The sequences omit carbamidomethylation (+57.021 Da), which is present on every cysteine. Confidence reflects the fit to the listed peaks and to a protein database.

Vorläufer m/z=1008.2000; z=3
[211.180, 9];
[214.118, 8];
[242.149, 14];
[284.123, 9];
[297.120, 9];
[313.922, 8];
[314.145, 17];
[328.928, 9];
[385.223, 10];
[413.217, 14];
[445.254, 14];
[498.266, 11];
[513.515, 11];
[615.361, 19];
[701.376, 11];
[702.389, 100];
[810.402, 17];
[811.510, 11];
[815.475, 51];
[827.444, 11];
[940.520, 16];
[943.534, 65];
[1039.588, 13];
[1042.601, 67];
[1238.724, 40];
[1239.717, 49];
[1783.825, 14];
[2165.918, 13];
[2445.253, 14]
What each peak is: y4 (445.254); y6 (615.361); y7 (702.389); y8 (815.475); y9 (943.534); y10 (1042.601); y12 (1238.724); b3 (314.145); b4 (413.217); b9 (940.520); b3-NH3 (297.120); b8-NH3 (810.402); a4 (385.223); internal-NV (214.118); internal-LQ (242.149)
Best candidate: AQNVTLEAILQN[Deamidated]ATSDNPVVQLSAVQAAR 0.35 or AQNVTLEAILQNATSDN[Deamidated]PVVQLSAVQAAR 0.35 or AQNVTLEAILQ[Deamidated]NATSDNPVVQLSAVQAAR 0.20 or other 0.10
Localization is not certain.
From protein: Importin subunit alpha-4 (KPNA3, O00505); Species: Homo sapiens

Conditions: The sample was sourced from Homo sapiens. Recorded for this sample: material: colon mucosa biopsy (sigmoid); clinical group: healthy control; method: nanoLC C18, Q Exactive Plus, positive DDA, label-free. Digestion: trypsin. Fragmentation was carried out by HCD.